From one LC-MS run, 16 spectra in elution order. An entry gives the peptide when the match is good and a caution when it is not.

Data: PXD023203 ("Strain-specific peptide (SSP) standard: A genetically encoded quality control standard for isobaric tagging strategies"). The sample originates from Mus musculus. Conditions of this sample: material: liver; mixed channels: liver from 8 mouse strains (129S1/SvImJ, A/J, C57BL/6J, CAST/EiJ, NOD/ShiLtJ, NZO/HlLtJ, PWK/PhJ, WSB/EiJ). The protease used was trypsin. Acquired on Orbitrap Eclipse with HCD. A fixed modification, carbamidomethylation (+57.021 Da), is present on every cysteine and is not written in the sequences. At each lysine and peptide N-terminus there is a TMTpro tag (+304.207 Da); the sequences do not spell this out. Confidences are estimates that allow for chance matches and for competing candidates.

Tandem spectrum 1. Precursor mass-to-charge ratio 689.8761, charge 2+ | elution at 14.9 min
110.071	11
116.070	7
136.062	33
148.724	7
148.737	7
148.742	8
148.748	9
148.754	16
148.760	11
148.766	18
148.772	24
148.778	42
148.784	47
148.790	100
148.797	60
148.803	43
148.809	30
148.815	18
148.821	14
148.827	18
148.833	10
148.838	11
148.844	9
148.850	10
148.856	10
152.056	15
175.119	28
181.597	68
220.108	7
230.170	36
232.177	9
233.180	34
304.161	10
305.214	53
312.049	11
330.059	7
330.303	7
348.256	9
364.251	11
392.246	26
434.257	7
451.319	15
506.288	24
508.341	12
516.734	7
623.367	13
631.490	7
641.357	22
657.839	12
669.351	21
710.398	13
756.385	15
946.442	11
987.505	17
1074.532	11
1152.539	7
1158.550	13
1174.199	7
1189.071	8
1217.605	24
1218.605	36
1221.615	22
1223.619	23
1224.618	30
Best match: SGGYSS[+27.9949]GK (0.40)
Fragment ions: whole tag at 305.214, a1 at 364.251, b1 at 392.246, y1 at 451.319, b3 at 506.288, y2 at 508.341, y3 at 623.367, a4 at 641.357, b4 at 669.351, y4 at 710.398, b5 at 756.385, y7 at 987.505

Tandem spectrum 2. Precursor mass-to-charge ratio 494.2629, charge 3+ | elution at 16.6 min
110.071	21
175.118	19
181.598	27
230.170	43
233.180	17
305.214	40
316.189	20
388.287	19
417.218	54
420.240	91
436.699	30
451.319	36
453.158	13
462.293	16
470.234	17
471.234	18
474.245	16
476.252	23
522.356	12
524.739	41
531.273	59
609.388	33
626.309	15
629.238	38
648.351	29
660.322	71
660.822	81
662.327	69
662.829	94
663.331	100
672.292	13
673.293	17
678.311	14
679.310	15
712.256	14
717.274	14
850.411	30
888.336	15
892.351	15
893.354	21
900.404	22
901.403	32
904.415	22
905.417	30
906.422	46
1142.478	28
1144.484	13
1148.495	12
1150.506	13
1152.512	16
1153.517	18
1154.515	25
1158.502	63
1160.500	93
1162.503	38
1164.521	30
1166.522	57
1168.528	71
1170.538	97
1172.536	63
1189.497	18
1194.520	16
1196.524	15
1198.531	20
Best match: DVESDSAK + a sodium ion in place of a proton (+21.982 Da) (site open) (0.40)
Fragment ions: whole tag at 305.214, y5++ at 417.218, b1 at 420.240, y1 at 451.319, y2 at 522.356, y7++ at 531.273, y3 at 609.388, b3 at 648.351

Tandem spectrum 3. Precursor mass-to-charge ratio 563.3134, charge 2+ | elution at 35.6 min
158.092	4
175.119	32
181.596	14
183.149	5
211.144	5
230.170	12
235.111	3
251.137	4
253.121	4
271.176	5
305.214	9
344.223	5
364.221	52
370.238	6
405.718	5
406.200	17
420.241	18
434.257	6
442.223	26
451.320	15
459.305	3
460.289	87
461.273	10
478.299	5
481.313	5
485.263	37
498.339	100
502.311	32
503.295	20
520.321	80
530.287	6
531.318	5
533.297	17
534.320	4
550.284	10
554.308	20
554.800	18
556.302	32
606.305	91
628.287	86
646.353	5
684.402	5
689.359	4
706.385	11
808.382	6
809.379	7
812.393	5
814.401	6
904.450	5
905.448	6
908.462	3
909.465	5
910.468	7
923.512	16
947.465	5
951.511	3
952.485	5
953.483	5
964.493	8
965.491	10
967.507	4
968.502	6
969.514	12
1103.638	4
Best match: DADPILR + a sodium ion in place of a proton (+21.982 Da) (site open) (0.75)
Fragment ions: y1-NH3 at 158.092, y1 at 175.119, y2-NH3 at 271.176, whole tag at 305.214, b1 at 442.223, y4-NH3 at 481.313, a2 at 485.263, y4 at 498.339, precursor-H2O++ at 554.308, precursor-NH3++ at 554.800, b3 at 628.287, y6 at 684.402, a6 at 923.512, b6 at 951.511

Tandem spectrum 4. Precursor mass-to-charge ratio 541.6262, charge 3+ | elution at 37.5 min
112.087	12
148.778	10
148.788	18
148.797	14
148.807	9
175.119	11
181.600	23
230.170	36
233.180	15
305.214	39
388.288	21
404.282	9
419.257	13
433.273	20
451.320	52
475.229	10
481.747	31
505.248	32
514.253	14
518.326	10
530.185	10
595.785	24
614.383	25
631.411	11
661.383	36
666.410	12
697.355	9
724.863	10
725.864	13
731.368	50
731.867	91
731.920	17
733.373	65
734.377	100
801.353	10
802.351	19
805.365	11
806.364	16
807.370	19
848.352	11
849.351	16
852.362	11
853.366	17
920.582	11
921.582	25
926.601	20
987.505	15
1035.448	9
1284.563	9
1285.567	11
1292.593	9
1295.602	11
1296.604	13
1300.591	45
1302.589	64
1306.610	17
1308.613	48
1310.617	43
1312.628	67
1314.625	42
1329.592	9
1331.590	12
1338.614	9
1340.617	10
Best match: QIDNPDYK with a sodium ion in place of a proton (+21.982 Da) (unlocalised) (0.40)
Fragment ions: whole tag at 305.214, b1 at 433.273, y1 at 451.320, y5++ at 481.747, y2 at 614.383, b3 at 661.383

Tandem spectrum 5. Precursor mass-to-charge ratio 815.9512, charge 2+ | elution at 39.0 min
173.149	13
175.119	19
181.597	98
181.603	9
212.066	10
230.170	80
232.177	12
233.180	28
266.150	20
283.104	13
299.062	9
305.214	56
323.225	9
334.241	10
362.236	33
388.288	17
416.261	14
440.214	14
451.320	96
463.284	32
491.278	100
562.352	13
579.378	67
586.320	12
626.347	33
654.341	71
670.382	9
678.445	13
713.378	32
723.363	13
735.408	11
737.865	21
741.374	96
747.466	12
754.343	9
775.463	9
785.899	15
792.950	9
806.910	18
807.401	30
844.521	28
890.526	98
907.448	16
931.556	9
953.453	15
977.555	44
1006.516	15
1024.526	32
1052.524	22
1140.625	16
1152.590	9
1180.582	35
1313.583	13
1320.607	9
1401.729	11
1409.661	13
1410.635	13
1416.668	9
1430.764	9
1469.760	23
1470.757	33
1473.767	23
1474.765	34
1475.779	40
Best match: GEYSPS[+27.9949]VQK (0.90)
Modifications: formylation on S6; Chemical formula: C60[13C]14H117N13[15N]4O23; Error: +1.2 ppm; Source protein: Uricase (Uox, P25688); Protein positions: 228-236; Residues the ladder does not order: P5-S6
Fragment ions: whole tag at 305.214, a1 at 334.241, b1 at 362.236, int. PS[+27.9949]VQ at 440.214, y1 at 451.320, a2 at 463.284, b2 at 491.278, y2-NH3 at 562.352, y2 at 579.378, a3 at 626.347, b3 at 654.341, y3 at 678.445, a4 at 713.378, b4-H2O at 723.363, b4 at 741.374, y4-H2O at 775.463, y5 at 890.526, b6 at 953.453, y6 at 977.555, a7 at 1024.526, b7 at 1052.524, y7 at 1140.625, a8 at 1152.590, b8 at 1180.582

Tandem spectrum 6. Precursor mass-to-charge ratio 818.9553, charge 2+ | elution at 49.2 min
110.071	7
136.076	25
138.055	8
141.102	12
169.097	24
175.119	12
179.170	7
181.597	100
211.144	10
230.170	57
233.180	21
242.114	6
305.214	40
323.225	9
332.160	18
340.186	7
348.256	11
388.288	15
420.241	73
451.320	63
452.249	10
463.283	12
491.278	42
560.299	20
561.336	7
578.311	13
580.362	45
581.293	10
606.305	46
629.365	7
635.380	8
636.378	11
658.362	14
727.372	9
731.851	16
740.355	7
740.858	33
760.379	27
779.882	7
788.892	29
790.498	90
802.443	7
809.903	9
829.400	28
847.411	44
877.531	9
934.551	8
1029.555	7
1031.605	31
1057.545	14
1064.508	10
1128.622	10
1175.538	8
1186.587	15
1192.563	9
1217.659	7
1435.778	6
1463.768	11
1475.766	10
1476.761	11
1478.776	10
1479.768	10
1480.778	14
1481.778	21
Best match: DAS[+27.9949]PGSPLEK (0.90)
Modifications: formylation on S3; Chemical formula: C59[13C]14H119N13[15N]4O24; Error: -0.3 ppm; Source protein: Hydroxymethylglutaryl-CoA synthase, mitochondrial (Hmgcs2, P54869); Protein positions: 428-437; Residues the ladder does not order: P7-L8
Fragment ions: int. PL at 211.144, int. PGS at 242.114, whole tag at 305.214, int. PLE at 340.186, b1 at 420.241, y1 at 451.320, int. PGSPL at 452.249, a2 at 463.283, b2 at 491.278, a3 at 578.311, y2 at 580.362, int. PGSPLE at 581.293, b3 at 606.305, b5 at 760.379, y4 at 790.498, b6-H2O at 829.400, b6 at 847.411, y5 at 877.531, y6 at 934.551, a8 at 1029.555, y7 at 1031.605, b8 at 1057.545, y8-H2O at 1128.622, b9 at 1186.587, y9 at 1217.659

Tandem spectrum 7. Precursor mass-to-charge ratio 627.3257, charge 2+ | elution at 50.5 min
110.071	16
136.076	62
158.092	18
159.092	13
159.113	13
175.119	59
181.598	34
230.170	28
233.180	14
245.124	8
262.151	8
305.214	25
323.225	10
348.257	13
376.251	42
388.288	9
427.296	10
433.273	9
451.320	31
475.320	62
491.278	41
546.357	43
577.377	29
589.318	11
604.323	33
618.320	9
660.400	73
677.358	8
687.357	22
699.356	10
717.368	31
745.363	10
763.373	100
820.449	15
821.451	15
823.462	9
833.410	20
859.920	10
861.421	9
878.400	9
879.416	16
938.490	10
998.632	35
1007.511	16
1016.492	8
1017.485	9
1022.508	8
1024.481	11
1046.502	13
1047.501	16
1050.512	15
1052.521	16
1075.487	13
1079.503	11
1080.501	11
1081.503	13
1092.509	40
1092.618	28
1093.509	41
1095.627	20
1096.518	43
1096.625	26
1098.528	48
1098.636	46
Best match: ADWS[+27.9949]SLSR (0.45) or ADWSS[+27.9949]LSR (0.40)
Fragment ions under the best match: y1-NH3 at 158.092, W immonium at 159.092, y1 at 175.119, y2-NH3 at 245.124, y2 at 262.151, whole tag at 305.214, a1 at 348.257, b1 at 376.251, b2 at 491.278, precursor-H2O++ at 618.320, b3 at 677.358, y6-H2O at 745.363, y6 at 763.373, y7 at 878.400, b5 at 879.416

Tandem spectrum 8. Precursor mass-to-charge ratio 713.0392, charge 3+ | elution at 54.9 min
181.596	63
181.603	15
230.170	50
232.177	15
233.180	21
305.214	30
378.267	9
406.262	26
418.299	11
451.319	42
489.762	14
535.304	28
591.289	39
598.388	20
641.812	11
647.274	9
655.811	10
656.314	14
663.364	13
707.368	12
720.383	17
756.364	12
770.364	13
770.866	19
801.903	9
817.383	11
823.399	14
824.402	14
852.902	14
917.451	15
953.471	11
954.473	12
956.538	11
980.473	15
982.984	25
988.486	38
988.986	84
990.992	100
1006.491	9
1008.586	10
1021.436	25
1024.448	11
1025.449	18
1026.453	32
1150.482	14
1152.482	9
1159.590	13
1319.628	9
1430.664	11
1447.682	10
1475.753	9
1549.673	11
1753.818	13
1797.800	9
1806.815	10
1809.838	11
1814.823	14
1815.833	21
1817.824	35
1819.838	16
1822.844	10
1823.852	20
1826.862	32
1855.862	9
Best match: TEQGPQVDETQFK plus a sodium ion in place of a proton (+21.982 Da), site not determined (0.40)
Fragment ions: whole tag at 305.214, a1 at 378.267, b1 at 406.262, y1 at 451.319, b2 at 535.304, y2 at 598.388, b3 at 663.364, precursor-NH3+++ at 707.368, b4 at 720.383, y11++ at 801.903, y5 at 956.538

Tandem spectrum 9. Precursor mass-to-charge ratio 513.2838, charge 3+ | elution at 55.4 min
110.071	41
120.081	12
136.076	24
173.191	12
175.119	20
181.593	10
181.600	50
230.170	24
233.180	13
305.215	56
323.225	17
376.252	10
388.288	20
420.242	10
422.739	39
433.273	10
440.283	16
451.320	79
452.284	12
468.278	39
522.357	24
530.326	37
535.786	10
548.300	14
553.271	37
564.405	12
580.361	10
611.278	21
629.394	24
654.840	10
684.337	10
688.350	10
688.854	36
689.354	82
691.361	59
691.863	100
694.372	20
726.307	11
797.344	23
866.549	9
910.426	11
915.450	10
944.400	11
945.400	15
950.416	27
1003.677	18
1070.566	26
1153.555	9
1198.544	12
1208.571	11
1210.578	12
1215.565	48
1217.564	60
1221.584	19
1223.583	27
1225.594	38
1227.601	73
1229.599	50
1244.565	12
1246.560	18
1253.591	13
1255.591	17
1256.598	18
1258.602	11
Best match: YPEIEEK with a sodium ion in place of a proton (+21.982 Da) (unlocalised) (0.90)
Source protein: Cytochrome P450 2E1 (Cyp2e1, Q05421); Protein positions: 318-324
Fragment ions: Y immonium at 136.076, whole tag at 305.215, y4++ at 422.739, a1 at 440.283, y1 at 451.320, b1 at 468.278, y6++ at 535.786, y2 at 580.361, b3 at 694.372, y6 at 1070.566

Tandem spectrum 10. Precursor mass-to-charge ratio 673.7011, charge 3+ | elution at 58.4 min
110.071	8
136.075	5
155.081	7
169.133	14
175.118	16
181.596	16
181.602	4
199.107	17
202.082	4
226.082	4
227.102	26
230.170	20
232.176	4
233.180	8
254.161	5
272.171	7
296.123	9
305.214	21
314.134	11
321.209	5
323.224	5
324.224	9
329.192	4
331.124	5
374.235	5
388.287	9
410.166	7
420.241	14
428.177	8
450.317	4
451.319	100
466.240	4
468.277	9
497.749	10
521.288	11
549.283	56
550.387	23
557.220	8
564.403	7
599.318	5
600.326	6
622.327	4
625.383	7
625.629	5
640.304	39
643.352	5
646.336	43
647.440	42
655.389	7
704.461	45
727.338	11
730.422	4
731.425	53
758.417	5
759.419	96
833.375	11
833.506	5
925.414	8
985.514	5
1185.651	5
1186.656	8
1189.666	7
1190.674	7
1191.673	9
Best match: S[+27.9949]EPIPESNEGPVK (0.90)
Modifications: formylation on S1; Chemical formula: C76[13C]14H145N17[15N]4O30; Error: -0.1 ppm; Source protein: Protein disulfide-isomerase A3 (Pdia3, P27773); Protein positions: 367-379; Residues the ladder does not order: P5-E6, S7-N8
Fragment ions: int. GP at 155.081, int. EP-CO at 199.107, int. SN at 202.082, int. EP at 227.102, int. PES-H2O at 296.123, whole tag at 305.214, int. PES at 314.134, y3++ at 324.224, int. ESN at 331.124, b1 at 420.241, int. PESN at 428.177, y1 at 451.319, a2 at 521.288, b2 at 549.283, y2 at 550.387, int. PESNE at 557.220, y9-NH3++ at 622.327, b3 at 646.336, y3 at 647.440, y4 at 704.461, a4 at 731.425, b4 at 759.419, y5 at 833.506, b6 at 985.514

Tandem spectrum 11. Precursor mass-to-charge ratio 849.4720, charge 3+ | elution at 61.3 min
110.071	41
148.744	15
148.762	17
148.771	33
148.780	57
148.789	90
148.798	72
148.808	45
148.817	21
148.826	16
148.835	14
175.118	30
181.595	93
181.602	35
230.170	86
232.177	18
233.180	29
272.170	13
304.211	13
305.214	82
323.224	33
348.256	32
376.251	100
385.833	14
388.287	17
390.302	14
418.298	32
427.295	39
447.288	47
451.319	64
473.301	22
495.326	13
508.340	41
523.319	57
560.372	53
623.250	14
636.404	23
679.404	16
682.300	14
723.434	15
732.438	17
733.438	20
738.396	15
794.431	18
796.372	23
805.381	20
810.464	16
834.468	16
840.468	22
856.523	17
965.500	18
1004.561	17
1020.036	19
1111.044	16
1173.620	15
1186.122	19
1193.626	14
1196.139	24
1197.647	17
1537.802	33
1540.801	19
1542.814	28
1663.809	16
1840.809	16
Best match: AFLSSPEHVNRPIN[+0.9840]GNGK (0.80) or AFLSSPEHVNRPINGN[+0.9840]GK (0.15)
Fragment ions under the best match: H immonium at 110.071, whole tag at 305.214, a1 at 348.256, b1 at 376.251, y1 at 451.319, a2 at 495.326, y2 at 508.340, b2 at 523.319, b3 at 636.404, y4 at 679.404, b4 at 723.434, y5 at 794.431, b5 at 810.464, y7 at 1004.561, b16++ at 1020.036, b8 at 1173.620

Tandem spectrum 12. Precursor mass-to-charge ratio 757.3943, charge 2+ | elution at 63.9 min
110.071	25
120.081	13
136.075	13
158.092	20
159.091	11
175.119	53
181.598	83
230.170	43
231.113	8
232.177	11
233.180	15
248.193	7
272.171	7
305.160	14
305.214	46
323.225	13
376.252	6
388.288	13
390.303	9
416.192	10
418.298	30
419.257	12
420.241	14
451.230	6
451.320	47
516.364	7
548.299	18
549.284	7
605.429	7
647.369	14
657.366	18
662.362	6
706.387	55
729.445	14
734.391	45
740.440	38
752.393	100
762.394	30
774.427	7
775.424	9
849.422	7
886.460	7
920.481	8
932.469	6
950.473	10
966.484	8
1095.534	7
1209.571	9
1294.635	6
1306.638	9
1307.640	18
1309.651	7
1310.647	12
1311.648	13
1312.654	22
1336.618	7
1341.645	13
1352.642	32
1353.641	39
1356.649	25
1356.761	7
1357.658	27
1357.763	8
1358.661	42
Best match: NEVDSTLT[+27.9949]FR (0.90)
Modifications: formylation on T8; Chemical formula: C59[13C]7H105N15[15N]2O23; Error: -0.3 ppm; Source protein: Succinate dehydrogenase [ubiquinone] iron-sulfur subunit, mitochondrial (Sdhb, Q9CQA3); Protein positions: 83-92; Residues the ladder does not order: T8-F9
Fragment ions: F immonium at 120.081, y1-NH3 at 158.092, y1 at 175.119, y2-NH3 at 305.160, whole tag at 305.214, b1 at 419.257, y3 at 451.230, b2 at 548.299, b3 at 647.369, y6 at 752.393, b4 at 762.394, b5 at 849.422, b6-H2O at 932.469, b6 at 950.473, y8 at 966.484, y9 at 1095.534

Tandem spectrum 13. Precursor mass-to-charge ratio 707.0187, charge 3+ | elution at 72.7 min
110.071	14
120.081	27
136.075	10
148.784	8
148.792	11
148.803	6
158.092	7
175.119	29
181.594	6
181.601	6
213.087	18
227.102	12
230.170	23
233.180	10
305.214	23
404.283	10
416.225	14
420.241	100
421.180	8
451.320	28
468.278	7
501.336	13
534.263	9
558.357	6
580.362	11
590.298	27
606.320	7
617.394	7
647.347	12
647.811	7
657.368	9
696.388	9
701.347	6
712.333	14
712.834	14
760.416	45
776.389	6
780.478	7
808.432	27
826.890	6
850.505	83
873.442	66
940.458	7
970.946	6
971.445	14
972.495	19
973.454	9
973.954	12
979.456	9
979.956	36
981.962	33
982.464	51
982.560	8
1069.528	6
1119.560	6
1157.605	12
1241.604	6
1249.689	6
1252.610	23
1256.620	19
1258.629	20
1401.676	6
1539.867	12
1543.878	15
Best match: YLDEDTVYHLQPSGR + a sodium ion in place of a proton (+21.982 Da) (site open) (0.40)
Fragment ions: H immonium at 110.071, Y immonium at 136.075, y1-NH3 at 158.092, y1 at 175.119, whole tag at 305.214, y4 at 416.225, b1 at 468.278, y11++ at 647.811, y6 at 657.368, b3 at 696.388, precursor-NH3+++ at 701.347, y12++ at 712.333, y12++ isotope at 712.834, y8-NH3 at 940.458, y10 at 1157.605

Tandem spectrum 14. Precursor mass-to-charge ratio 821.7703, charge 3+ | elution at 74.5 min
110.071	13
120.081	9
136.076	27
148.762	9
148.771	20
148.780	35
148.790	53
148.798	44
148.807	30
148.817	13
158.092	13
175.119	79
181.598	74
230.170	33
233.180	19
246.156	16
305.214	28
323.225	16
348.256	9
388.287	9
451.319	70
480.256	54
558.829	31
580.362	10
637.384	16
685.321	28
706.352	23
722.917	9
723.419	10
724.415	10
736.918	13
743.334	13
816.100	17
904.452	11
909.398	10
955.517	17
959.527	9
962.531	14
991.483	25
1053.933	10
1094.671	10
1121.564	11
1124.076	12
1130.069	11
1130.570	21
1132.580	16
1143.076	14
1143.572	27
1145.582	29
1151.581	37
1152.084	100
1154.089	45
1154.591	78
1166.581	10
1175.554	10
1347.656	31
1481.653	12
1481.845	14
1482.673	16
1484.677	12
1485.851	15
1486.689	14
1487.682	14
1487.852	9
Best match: KLEDINESPTPEGFTR with a sodium ion in place of a proton (+21.982 Da) (unlocalised) (0.40)
Fragment ions: F immonium at 120.081, y1-NH3 at 158.092, y1 at 175.119, whole tag at 305.214, y4 at 480.256, b4++ at 558.829, y6 at 706.352, b7++ at 736.918, precursor-NH3+++ at 816.100, y8 at 904.452, y9 at 991.483, y12 at 1347.656

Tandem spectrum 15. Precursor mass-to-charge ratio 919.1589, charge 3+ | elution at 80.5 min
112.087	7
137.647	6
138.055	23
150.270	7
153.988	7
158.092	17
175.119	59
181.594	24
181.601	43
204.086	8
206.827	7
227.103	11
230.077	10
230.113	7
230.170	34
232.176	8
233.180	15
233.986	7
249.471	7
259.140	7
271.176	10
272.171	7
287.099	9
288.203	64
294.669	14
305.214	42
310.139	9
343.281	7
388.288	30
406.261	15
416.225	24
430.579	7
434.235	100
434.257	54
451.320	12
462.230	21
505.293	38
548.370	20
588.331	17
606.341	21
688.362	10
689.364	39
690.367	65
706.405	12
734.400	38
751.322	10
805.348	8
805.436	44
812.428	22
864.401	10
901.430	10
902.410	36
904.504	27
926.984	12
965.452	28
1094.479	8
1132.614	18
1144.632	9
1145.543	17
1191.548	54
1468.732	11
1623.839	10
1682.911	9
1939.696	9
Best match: EATQAVLDKPETLS[+27.9949]SDASTR (0.40) or EATQAVLDKPETLSS[+27.9949]DASTR (0.40) or EATQAVLDKPETLSSDAS[+27.9949]TR (0.10)
Source protein: Very long-chain specific acyl-CoA dehydrogenase, mitochondrial (Acadvl, P50544); Protein positions: 44-63
Fragment ions under the best match: R-NH3 immonium at 112.087, y1-NH3 at 158.092, y1 at 175.119, int. PE at 227.103, int. TQ at 230.113, y2-NH3 at 259.140, whole tag at 305.214, y6-NH3++ at 310.139, a1 at 406.261, y4-H2O at 416.225, y4 at 434.235, b1 at 434.257, b2 at 505.293, b3-H2O at 588.331, b3 at 606.341, a4 at 706.405, b4 at 734.400, y7 at 751.322, b5 at 805.436, y12++ at 812.428, y8 at 864.401, b6 at 904.504, y9 at 965.452, b8 at 1132.614, y11 at 1191.548, y12 at 1623.839

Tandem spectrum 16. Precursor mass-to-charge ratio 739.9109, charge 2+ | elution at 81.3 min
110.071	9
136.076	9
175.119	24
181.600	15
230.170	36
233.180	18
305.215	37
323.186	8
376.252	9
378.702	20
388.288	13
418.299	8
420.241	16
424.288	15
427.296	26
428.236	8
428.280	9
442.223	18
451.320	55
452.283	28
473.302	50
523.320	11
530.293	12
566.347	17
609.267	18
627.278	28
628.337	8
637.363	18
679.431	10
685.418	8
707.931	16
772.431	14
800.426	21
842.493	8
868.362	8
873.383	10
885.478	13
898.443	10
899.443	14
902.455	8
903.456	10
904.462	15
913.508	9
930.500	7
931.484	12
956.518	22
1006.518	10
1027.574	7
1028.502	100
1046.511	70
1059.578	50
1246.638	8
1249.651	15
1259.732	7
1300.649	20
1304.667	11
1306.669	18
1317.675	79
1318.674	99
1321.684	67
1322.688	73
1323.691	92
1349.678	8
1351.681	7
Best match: no reliable match